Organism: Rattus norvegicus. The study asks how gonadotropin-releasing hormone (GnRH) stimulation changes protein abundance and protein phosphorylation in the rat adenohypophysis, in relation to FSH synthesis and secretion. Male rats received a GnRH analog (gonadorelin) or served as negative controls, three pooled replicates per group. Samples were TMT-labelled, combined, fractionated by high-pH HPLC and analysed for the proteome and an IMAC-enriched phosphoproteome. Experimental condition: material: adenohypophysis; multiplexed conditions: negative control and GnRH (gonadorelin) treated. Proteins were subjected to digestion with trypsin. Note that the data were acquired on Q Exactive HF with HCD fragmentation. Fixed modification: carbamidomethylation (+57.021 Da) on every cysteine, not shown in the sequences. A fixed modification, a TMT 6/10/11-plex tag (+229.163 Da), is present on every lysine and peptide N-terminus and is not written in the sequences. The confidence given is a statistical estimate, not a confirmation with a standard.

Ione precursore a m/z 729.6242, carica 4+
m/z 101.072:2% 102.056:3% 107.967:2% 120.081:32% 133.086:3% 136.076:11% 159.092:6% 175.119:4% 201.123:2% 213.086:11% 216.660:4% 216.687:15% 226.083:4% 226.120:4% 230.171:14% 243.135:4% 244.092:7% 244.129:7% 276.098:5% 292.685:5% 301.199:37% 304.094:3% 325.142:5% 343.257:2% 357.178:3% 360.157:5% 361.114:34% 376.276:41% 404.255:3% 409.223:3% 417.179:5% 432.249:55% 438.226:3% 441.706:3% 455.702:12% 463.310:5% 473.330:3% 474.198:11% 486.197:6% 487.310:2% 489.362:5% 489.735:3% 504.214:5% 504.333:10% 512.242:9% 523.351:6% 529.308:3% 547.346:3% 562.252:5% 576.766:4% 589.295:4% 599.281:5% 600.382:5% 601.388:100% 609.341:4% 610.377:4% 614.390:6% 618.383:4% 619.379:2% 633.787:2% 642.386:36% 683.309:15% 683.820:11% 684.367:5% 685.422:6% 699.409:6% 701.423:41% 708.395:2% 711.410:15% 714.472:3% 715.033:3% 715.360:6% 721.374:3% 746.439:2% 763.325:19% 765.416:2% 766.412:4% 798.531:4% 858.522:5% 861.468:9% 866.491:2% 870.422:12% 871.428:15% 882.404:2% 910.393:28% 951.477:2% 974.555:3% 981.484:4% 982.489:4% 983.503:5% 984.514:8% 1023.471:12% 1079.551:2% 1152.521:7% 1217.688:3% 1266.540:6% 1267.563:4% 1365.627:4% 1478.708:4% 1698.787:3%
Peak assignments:
376.276,y1
504.333,y2
601.388,y3
301.199,y3++
714.472,y4
858.522,y6
1217.688,y9
609.341,y9++
562.252,b3
763.325,b5
910.393,b6
1023.471,b7
1152.521,b8
1266.540,b9
1365.627,b10
1478.708,b11
1698.787,b13
487.310,y2-NH3
292.685,y3-NH3++
882.404,a6
357.178,IEN internal
360.157,PDF internal
417.179,PDFG internal
101.072,immonium Q
102.056,immonium E
120.081,immonium F
136.076,immonium Y
230.171,intact tag
Peptide: GCDSNFIENVLGYPDFGSIPQK (99%)
Modified residues: only the fixed ones
Elemental formula: C125[13C]8H201N29[15N]2O40S
Theoretical neutral mass: 2914.4577 Da
Precursor mass error: +3.4 ppm
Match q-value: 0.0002
From protein: SEC24 homolog B, COPII coat complex component (Sec24b, A0ABK0LR69)
Neutral mass: 2914.468 Da